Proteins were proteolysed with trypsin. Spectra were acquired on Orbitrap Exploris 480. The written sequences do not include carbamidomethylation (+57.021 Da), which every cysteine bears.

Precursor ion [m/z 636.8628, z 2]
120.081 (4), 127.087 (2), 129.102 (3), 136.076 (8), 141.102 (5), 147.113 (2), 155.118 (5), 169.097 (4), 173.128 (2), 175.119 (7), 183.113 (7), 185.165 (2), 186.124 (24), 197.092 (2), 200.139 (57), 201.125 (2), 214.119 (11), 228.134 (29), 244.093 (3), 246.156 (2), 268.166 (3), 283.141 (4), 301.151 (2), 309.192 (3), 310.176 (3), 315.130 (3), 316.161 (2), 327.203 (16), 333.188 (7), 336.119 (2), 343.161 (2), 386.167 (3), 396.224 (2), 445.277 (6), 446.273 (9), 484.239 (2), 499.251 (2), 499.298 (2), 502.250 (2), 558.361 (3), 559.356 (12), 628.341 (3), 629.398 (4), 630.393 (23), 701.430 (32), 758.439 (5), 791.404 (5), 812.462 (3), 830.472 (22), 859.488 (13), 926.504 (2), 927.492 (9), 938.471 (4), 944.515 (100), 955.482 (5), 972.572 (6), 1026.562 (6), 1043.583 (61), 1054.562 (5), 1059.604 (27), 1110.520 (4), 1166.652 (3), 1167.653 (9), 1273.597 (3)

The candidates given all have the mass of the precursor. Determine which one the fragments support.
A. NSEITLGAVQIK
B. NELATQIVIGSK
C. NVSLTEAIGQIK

C, sequence NVSLTEAIGQIK. Count of matched b and y ions: 2 for A, 2 for B and 10 for C.

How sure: 99%
Peak assignments:
m/z 129.102: y1-H2O
m/z 147.113: y1
m/z 186.124: a2
m/z 197.092: b2-NH3
m/z 214.119: b2
m/z 283.141: b3-H2O
m/z 301.151: b3
m/z 396.224: b4-H2O
m/z 445.277: y4
m/z 558.361: y5
m/z 629.398: y6
m/z 758.439: y7
m/z 859.488: y8
m/z 972.572: y9
m/z 1059.604: y10